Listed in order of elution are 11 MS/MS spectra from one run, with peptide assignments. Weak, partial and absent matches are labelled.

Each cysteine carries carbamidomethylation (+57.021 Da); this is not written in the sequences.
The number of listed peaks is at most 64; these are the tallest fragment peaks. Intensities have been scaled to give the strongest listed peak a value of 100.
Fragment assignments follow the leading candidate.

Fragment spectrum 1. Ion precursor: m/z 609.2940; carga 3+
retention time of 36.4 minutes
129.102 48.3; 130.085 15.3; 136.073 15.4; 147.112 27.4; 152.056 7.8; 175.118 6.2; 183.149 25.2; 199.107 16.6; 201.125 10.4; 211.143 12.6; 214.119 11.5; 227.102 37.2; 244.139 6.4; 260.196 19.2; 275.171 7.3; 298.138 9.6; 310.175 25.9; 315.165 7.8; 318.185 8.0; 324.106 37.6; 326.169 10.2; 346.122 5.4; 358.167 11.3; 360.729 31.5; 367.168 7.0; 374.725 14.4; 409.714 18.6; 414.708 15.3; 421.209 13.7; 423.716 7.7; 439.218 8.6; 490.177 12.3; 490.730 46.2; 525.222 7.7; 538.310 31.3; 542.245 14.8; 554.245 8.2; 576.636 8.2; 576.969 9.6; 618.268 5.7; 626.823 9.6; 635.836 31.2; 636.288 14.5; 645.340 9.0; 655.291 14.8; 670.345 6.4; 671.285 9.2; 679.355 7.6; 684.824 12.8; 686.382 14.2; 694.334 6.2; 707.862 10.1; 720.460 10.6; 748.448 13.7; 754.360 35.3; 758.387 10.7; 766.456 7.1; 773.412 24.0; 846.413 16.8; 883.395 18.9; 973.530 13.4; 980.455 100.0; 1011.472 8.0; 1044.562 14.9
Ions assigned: [(147.112, "y1 +K"), (310.175, "y2 +Y"), (439.218, "y3 +E"), (554.245, "y4 +D"), (655.291, "y5 +T"), (754.360, "y6 +V"), (883.395, "y7 +E"), (980.455, "y8 +P"), (490.730, "y8 2+"), (324.106, "b2 +RS[+79.9663]"), (636.288, "b5 +PSK"), (367.168, "b6 2+ +P"), (846.413, "b7 +L"), (423.716, "b7 2+"), (694.334, "b12 2+"), (129.102, "y1-H2O"), (130.085, "y1-NH3"), (421.209, "y3-H2O"), (490.177, "b4-H2O"), (538.310, "b5-H3PO4"), (618.268, "b5-H2O"), (318.185, "b6-H3PO4 2+"), (358.167, "b6-H2O 2+"), (748.448, "b7-H3PO4"), (374.725, "b7-H3PO4 2+"), (414.708, "b7-H2O 2+"), (645.340, "b12-H3PO4 2+"), (576.636, "prec-H3PO4 3+"), (183.149, "internal PL-CO"), (199.107, "internal PE-CO"), (211.143, "internal PL"), (227.102, "internal PE"), (326.169, "internal PEV"), (346.122, "internal TDE"), (542.245, "internal PEVTD"), (671.285, "internal PEVTDE"), (136.073, "immonium Y"), (576.969, "prec-H3PO4 3+ iso1")]
Call: RS[+79.9663]PSKPLPEVTDEYK
ID confidence: 75%
Close rivals: RSPS[+79.9663]KPLPEVTDEYK, 25%
Too few site-determining ions to place the modification firmly.
Source protein: Lupus La protein (SSB, P05455) | Precursor neutral mass: 1824.860 Da

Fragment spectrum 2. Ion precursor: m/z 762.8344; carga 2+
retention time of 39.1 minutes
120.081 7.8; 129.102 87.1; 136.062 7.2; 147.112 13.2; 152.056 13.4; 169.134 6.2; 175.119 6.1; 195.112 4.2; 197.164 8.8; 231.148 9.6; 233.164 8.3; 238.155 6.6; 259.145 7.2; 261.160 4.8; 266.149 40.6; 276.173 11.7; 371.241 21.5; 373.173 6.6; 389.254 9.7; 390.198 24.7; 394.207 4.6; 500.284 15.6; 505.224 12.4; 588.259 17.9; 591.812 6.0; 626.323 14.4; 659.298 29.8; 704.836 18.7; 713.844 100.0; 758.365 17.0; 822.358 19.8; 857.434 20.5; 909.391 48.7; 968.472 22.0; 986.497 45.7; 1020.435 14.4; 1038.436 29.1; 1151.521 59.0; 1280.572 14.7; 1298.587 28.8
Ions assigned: [(147.112, "y1 +K"), (390.198, "y3 +NE"), (505.224, "y4 +D"), (276.173, "b2 +KF"), (389.254, "b3 +L"), (1020.435, "b8"), (129.102, "y1-H2O"), (373.173, "y3-NH3"), (588.259, "y5-H3PO4"), (659.298, "y6-H3PO4"), (822.358, "y7-H3PO4"), (909.391, "y8-H3PO4"), (1038.436, "y9-H3PO4"), (1298.587, "y11-H3PO4"), (259.145, "b2-NH3"), (371.241, "b3-H2O"), (500.284, "b4-H2O"), (1280.572, "b11-H3PO4"), (713.844, "prec-H3PO4 2+"), (233.164, "internal FL-CO"), (261.160, "internal FL"), (120.081, "immonium F")]
Call: KFLESYAT[+79.9663]DNEK
ID confidence: 99%
PTMs: phosphorylation on T8 | Intensity explained: 63% | Source protein: Regulator of nonsense transcripts 3B (UPF3B, Q9BZI7) | Precursor neutral mass: 1523.654 Da | Residues whose order the peaks leave open: K1-F2, E4-T8, N10-E11

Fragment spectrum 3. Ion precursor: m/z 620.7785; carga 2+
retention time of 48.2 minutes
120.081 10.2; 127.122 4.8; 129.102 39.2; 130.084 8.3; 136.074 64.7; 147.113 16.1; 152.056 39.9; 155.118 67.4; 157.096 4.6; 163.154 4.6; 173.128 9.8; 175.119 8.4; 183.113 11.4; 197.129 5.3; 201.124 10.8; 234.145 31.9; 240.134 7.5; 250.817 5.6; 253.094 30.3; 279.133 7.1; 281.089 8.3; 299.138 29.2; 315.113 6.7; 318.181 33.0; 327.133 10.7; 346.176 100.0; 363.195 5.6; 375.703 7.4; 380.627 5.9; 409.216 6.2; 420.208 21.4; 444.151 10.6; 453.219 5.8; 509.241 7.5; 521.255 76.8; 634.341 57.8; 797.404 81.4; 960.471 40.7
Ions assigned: [(147.113, "y1 +K"), (234.145, "y2 +S"), (420.208, "y4 +GE"), (521.255, "y5 +T"), (634.341, "y6 +I"), (797.404, "y7 +Y"), (960.471, "y8 +Y"), (281.089, "b2 +S[+79.9663]I"), (444.151, "b3 +Y"), (129.102, "y1-H2O"), (130.084, "y1-NH3"), (183.113, "b2-H3PO4"), (346.176, "b3-H3PO4"), (509.241, "b4-H3PO4"), (253.094, "a2"), (299.138, "internal YY-CO"), (327.133, "internal YY"), (136.074, "immonium Y")]
Call: S[+79.9663]IYYITGESK
ID confidence: 99%
PTMs: phosphorylation on S1 | Intensity explained: 72% | Precursor neutral mass: 1239.542 Da | Residues whose order the peaks leave open: S1-I2, G7-E8

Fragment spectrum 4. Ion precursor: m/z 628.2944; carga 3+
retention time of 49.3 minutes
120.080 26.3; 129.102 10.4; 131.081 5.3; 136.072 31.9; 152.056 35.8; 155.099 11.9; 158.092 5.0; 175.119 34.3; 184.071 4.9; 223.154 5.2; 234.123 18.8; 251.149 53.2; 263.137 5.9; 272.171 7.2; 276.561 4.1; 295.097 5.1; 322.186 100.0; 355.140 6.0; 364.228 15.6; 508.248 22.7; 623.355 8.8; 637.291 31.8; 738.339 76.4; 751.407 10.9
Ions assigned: [(175.119, "y1 +R"), (322.186, "y2 +F"), (508.248, "y4 +AD"), (637.291, "y5 +E"), (738.339, "y6 +T"), (251.149, "b2 +LH"), (751.407, "b7"), (158.092, "y1-NH3"), (223.154, "a2"), (120.080, "immonium F")]
Call: LHLGTTQNS[+79.9663]LTEADFR
ID confidence: 95%
PTMs: phosphorylation on S9 | Intensity explained: 68% | Source protein: Vacuolar protein sorting-associated protein 4B (VPS4B, O75351) | Precursor neutral mass: 1881.861 Da | Residues whose order the peaks leave open: L1-H2, L3-Q7, N8-L10, A13-D14

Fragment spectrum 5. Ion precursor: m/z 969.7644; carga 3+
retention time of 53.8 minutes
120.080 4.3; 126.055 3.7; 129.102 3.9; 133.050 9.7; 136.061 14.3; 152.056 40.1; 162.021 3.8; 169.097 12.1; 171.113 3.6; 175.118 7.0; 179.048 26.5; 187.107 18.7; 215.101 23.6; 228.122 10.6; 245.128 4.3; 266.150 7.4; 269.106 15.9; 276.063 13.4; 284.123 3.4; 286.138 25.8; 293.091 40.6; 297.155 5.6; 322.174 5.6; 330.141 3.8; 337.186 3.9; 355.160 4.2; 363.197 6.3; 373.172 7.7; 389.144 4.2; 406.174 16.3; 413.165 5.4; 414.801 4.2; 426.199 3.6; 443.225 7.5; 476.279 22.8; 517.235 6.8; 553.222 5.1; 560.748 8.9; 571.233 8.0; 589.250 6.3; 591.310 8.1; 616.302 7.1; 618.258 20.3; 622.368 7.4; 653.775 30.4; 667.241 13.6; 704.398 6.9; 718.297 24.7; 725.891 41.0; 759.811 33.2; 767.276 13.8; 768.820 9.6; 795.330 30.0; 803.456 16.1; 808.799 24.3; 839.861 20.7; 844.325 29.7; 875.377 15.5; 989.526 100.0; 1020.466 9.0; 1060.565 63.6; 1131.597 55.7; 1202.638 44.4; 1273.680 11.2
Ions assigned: [(175.118, "y1 +R"), (363.197, "y3 +TS"), (476.279, "y4 +L"), (591.310, "y5 +D"), (704.398, "y6 +L"), (803.456, "y7 +V"), (989.526, "y9 +GE"), (1060.565, "y10 +A"), (1131.597, "y11 +A"), (1202.638, "y12 +A"), (1273.680, "y13 +A"), (269.106, "b2 +HM"), (667.241, "b11 2+"), (767.276, "b13 2+ +AE"), (245.128, "y2-NH3"), (517.235, "b9-H3PO4 2+"), (560.748, "b10-H3PO4 2+"), (618.258, "b11-H3PO4 2+"), (653.775, "b12-H3PO4 2+"), (718.297, "b13-H3PO4 2+"), (768.820, "b14-H3PO4 2+"), (808.799, "b14-H2O 2+"), (844.325, "b15-H2O 2+"), (839.861, "b16-H3PO4 2+"), (875.377, "b17-H3PO4 2+"), (286.138, "internal GEV"), (373.172, "internal AETA")]
Call: HMLT[+79.9663]HTDSQSDAETAAAAGEVLDLTSR
ID confidence: 40%
Close rivals: HMLTHTDS[+79.9663]QSDAETAAAAGEVLDLTSR, 25%; HMLTHT[+79.9663]DSQSDAETAAAAGEVLDLTSR, 20%; HMLTHTDSQS[+79.9663]DAETAAAAGEVLDLTSR, 10%
Too few site-determining ions to place the modification firmly.
Source protein: Ras-responsive element-binding protein 1 (RREB1, Q92766) | Precursor neutral mass: 2906.271 Da

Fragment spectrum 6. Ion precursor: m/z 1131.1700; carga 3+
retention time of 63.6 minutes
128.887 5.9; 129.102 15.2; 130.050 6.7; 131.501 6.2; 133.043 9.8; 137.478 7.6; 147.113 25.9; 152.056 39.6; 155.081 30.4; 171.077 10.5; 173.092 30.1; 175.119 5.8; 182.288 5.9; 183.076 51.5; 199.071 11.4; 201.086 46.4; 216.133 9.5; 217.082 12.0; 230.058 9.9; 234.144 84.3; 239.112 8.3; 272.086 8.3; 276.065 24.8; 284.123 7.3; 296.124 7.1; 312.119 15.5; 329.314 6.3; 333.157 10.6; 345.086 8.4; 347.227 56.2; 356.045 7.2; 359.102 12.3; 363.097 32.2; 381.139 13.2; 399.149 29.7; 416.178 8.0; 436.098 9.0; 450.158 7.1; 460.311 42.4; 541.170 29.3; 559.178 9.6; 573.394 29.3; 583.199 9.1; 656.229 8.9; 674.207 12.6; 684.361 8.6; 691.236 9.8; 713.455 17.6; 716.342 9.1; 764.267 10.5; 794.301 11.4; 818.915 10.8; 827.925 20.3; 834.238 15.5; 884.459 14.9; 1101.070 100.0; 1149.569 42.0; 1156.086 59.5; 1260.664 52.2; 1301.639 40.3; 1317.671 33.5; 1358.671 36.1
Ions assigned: [(147.113, "y1 +K"), (234.144, "y2 +S"), (347.227, "y3 +I"), (460.311, "y4 +L"), (573.394, "y5 +L"), (201.086, "b2 +EA"), (129.102, "y1-H2O"), (216.133, "y2-H2O"), (713.455, "y7-H2O"), (1260.664, "y14-H3PO4"), (1317.671, "y15-H3PO4"), (827.925, "y18-H3PO4 2+"), (1101.070, "y23-H3PO4 2+"), (183.076, "b2-H2O"), (312.119, "b3-H2O"), (399.149, "b4-H2O"), (559.178, "b5-H2O"), (674.207, "b6-H2O"), (834.238, "b7-H2O"), (173.092, "a2"), (199.071, "internal ES-H2O"), (217.082, "internal ES"), (239.112, "internal TH"), (276.065, "internal CD"), (333.157, "internal QGF"), (345.086, "internal SCD-H2O"), (363.097, "internal SCD"), (436.098, "internal CDC"), (133.043, "immonium C(cam)")]
Call: EAESCDCLQGFQLTHSLGGGTGS[+79.9663]GMGTLLISK
ID confidence: 55%
Close rivals: EAESCDCLQGFQLTHSLGGGT[+79.9663]GSGMGTLLISK, 15%; EAESCDCLQGFQLTHSLGGGTGSGMGT[+79.9663]LLISK, 10%; EAESCDCLQGFQLTHSLGGGT[+79.9663]GSGMGTLLLSK, 5%
Precursor neutral mass: 3390.488 Da

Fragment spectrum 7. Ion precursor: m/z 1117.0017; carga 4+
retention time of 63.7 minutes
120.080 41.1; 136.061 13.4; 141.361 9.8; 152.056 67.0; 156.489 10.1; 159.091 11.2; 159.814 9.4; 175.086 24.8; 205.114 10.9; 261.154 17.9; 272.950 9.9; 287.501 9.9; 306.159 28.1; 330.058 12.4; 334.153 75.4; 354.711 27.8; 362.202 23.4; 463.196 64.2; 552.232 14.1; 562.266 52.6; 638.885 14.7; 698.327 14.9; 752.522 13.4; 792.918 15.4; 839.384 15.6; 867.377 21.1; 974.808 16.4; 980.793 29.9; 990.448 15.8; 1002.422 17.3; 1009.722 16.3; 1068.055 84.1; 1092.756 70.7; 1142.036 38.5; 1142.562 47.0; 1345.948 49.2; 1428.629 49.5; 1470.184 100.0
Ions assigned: [(261.154, "y3 +GGK"), (362.202, "y4 +T"), (839.384, "y8"), (334.153, "b2 +FW"), (463.196, "b3 +E"), (562.266, "b4 +V"), (1428.629, "b12"), (1142.036, "y21-H3PO4 2+"), (1470.184, "y27-H3PO4 2+"), (306.159, "a2"), (120.080, "immonium F"), (159.091, "immonium W")]
Call: FWEVISDEHGIDPTGTYHGDSDLQLDRIS[+79.9663]VYYNEATGGK
ID confidence: 40%
Close rivals: FWEVISDEHGIDPTGTYHGDS[+79.9663]DLQLDRISVYYNEATGGK, 20%; none of these, 40%
Too few site-determining ions to place the modification firmly.
Precursor neutral mass: 4463.978 Da

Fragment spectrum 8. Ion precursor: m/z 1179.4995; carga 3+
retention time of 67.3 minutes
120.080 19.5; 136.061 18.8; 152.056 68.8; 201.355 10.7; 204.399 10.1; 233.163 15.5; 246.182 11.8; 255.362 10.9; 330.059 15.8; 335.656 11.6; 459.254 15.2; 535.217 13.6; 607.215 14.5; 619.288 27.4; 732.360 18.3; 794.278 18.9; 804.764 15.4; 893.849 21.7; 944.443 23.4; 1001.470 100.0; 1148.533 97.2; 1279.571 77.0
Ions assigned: [(459.254, "y5"), (619.288, "y6 +C"), (732.360, "y7 +I"), (944.443, "y9 +PD"), (1001.470, "y10 +G"), (1148.533, "y11 +F"), (1279.571, "y12 +M"), (233.163, "a2"), (120.080, "immonium F")]
Call: LFPNSLDQTDMHGDS[+79.9663]EYNIMFGPDICGPGTK
ID confidence: 20%
Close rivals: LFPNS[+79.9663]LDQTDMHGDSEYNIMFGPDICGPGTK, 20%; LFPNSLDQT[+79.9663]DMHGDSEYNIMFGPDICGPGTK, 10%; LFPNSLDQTDMHGDSEY[+79.9663]NIMFGPDICGPGTK, 5%; none of these, 45%
Too few site-determining ions to place the modification firmly.
Precursor neutral mass: 3535.477 Da

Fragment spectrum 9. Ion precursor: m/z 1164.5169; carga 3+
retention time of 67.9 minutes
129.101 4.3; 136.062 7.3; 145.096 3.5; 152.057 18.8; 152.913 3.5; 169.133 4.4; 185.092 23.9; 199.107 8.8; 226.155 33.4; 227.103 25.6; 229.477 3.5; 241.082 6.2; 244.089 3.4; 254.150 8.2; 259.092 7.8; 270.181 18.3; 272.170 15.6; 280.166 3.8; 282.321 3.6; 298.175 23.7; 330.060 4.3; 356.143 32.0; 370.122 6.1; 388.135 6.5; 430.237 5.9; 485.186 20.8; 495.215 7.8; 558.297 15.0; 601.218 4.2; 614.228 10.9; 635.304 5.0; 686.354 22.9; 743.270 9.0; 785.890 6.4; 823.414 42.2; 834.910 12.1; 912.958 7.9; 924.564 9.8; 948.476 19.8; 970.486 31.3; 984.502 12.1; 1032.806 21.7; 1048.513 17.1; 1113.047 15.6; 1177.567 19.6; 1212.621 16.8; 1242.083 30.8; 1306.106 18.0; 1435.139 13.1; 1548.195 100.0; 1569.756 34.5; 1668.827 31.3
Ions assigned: [(272.170, "y2 +PR"), (430.237, "y4 +GT"), (558.297, "y5 +Q"), (686.354, "y6 +Q"), (823.414, "y7 +H"), (970.486, "y8 +F"), (1212.621, "y10 +EL"), (1569.756, "y13 +VEE"), (1668.827, "y14 +V"), (834.910, "y14 2+"), (912.958, "y16 2+ +GV"), (948.476, "y17 2+ +A"), (1048.513, "y19 2+ +EA"), (1113.047, "y20 2+ +E"), (1177.567, "y21 2+ +E"), (1242.083, "y22 2+ +E"), (185.092, "b2-H3PO4"), (298.175, "b3-H3PO4"), (199.107, "internal TP"), (227.103, "internal PE"), (241.082, "internal EE-H2O"), (259.092, "internal EE"), (356.143, "internal PEE"), (370.122, "internal EEE-H2O"), (388.135, "internal EEE"), (485.186, "internal PEEE"), (614.228, "internal PEEEE"), (743.270, "internal PEEEEE")]
Call: TT[+79.9663]IPEEEEEEEEAAGVVVEEELFHQQGTPR
ID confidence: 60%
Close rivals: T[+79.9663]TIPEEEEEEEEAAGVVVEEELFHQQGTPR, 40%
Too few site-determining ions to place the modification firmly.
Source protein: Lamin-B1 (LMNB1, P20700) | Precursor neutral mass: 3490.529 Da

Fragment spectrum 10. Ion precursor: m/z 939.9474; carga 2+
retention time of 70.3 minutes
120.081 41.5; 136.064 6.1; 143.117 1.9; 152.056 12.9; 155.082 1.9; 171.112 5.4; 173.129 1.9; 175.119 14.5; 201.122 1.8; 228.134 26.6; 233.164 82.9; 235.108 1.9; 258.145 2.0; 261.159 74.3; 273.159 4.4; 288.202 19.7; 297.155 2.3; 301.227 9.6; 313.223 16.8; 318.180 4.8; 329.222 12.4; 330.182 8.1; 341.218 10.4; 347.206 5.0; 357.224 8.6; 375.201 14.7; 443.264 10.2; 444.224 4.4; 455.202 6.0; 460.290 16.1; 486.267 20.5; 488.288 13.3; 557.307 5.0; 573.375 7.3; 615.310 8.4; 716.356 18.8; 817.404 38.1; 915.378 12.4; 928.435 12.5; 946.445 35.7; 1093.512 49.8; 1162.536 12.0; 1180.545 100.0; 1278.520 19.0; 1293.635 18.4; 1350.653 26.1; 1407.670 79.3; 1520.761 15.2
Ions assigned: [(175.119, "y1 +R"), (288.202, "y2 +L"), (455.202, "y3 +S[+79.9663]"), (915.378, "y7"), (1278.520, "y10 +SFE"), (261.159, "b2 +LF"), (488.288, "b5 +IGG"), (357.224, "y3-H3PO4"), (486.267, "y4-H3PO4"), (615.310, "y5-H3PO4"), (716.356, "y6-H3PO4"), (817.404, "y7-H3PO4"), (946.445, "y8-H3PO4"), (1093.512, "y9-H3PO4"), (1180.545, "y10-H3PO4"), (1293.635, "y11-H3PO4"), (1350.653, "y12-H3PO4"), (1407.670, "y13-H3PO4"), (1520.761, "y14-H3PO4"), (233.164, "a2"), (460.290, "a5"), (143.117, "internal IG-CO"), (171.112, "internal IG"), (173.129, "internal LS-CO"), (201.122, "internal LS"), (228.134, "internal IGG"), (235.108, "internal SF"), (258.145, "internal GLS"), (318.180, "internal FIG"), (341.218, "internal IGGL"), (375.201, "internal FIGG"), (120.081, "immonium F")]
Call: LFIGGLSFETTEES[+79.9663]LR
ID confidence: 99%
PTMs: phosphorylation on S14 | Intensity explained: 86% | Source protein: Heterogeneous nuclear ribonucleoproteins A2/B1 (HNRNPA2B1, P22626) | Precursor neutral mass: 1877.880 Da | Residues whose order the peaks leave open: L1-F2, I3-G5, S7-E9, T10-E13

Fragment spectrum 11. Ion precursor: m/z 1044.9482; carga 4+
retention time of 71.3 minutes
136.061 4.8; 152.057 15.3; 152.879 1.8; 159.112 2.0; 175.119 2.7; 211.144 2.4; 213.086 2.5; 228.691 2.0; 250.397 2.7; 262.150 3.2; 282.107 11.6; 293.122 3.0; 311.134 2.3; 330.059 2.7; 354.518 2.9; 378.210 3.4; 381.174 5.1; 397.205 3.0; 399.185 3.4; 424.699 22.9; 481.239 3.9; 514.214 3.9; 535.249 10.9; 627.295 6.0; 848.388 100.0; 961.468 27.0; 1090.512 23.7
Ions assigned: [(175.119, "y1 +R"), (262.150, "y2 +S"), (848.388, "y7"), (424.699, "y7 2+"), (961.468, "y8 +L"), (481.239, "y8 2+"), (1090.512, "y9 +E"), (213.086, "b2 +DP"), (399.185, "b4 +SV"), (514.214, "b5 +D"), (627.295, "b6 +I"), (282.107, "b3-H2O"), (381.174, "b4-H2O"), (211.144, "internal LP"), (397.205, "internal PGLE")]
Call: DPSVDITQDLVDESEEERFDDMSS[+79.9663]PGLELPSCELSR
ID confidence: 55%
Close rivals: DPSVDITQDLVDESEEERFDDMS[+79.9663]SPGLELPSCELSR, 15%; DPSVDITQDLVDES[+79.9663]EEERFDDMSSPGLELPSCELSR, 10%; DPSVDIT[+79.9663]QDLVDESEEERFDDMSSPGLELPSCELSR, 5%
Too few site-determining ions to place the modification firmly.
Source protein: Serine/threonine-protein phosphatase 4 regulatory subunit 3A (PPP4R3A, Q6IN85) | Precursor neutral mass: 4175.764 Da

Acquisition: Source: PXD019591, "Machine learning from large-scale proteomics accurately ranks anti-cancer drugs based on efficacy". Origin (species): Homo sapiens. Conditions of this sample: material: cancer cell line. The peptides result from digestion with trypsin. MS/MS acquired on Q Exactive Plus.